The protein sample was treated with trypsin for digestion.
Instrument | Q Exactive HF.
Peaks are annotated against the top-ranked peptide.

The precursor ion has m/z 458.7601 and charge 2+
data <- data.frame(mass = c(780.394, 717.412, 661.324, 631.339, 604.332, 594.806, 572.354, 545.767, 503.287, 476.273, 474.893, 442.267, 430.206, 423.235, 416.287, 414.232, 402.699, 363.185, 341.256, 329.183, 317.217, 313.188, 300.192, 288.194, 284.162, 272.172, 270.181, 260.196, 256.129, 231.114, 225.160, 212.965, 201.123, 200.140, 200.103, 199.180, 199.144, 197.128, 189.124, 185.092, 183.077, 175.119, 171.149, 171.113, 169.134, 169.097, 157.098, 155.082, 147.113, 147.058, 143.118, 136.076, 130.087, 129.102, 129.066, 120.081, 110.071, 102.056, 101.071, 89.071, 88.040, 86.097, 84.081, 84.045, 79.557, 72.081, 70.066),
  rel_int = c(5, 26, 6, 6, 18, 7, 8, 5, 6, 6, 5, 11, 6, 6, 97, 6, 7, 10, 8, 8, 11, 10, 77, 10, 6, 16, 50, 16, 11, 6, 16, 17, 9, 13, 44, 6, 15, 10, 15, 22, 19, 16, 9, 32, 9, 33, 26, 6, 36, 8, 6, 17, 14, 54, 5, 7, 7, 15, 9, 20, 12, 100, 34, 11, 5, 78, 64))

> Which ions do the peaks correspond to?
immonium E-H2O at 84.045, immonium K-NH3 at 84.081, immonium L/I at 86.097, immonium Q at 101.071, immonium E at 102.056, y1-H2O at 129.102, y1-NH3 at 130.087, y1 at 147.113, b2-NH3 at 183.077, b2 at 200.103, b3 at 313.188, GAIS internal at 329.183, y3 at 363.185, y8-H2O++ at 414.232, y8++ at 423.235, y4 at 476.273, y6 at 604.332, y7 at 717.412

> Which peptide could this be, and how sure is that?
#1 AQLGAISEK, 0.99

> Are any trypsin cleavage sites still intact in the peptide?
There are none.

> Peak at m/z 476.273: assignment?
m/z 476.273 is labelled y4, which refers to the last 4 residues (ISEK), charge 1+.